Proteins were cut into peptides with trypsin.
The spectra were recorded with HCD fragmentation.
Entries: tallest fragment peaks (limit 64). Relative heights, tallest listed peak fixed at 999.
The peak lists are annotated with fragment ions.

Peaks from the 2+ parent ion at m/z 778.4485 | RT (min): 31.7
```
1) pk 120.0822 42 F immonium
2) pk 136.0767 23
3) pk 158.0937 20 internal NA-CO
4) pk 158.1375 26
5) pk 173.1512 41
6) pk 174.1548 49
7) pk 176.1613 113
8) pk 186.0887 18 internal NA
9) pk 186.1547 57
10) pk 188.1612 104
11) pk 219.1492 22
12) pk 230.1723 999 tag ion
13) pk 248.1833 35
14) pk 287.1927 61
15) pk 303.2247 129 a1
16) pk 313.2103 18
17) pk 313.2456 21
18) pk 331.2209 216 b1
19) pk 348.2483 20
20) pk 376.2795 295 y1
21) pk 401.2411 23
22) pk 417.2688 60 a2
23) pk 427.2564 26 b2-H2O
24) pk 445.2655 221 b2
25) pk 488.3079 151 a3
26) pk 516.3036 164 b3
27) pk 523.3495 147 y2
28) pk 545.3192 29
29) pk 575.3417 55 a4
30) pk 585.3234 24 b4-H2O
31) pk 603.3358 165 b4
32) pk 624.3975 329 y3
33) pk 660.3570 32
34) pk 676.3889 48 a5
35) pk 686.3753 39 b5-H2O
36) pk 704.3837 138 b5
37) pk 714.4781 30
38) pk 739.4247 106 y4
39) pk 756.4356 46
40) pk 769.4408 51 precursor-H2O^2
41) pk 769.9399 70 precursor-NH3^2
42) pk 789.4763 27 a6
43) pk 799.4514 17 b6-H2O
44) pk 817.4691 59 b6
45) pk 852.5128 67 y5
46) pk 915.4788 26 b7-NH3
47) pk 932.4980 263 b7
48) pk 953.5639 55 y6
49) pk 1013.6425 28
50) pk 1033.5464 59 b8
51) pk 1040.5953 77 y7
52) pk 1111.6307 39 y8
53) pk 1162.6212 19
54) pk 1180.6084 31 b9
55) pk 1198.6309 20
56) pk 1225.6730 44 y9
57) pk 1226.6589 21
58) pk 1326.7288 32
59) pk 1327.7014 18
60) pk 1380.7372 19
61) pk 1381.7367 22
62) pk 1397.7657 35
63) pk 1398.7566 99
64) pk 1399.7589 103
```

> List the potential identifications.
[TMT6plex]-TNASTLDTFK[TMT6plex] (0.99)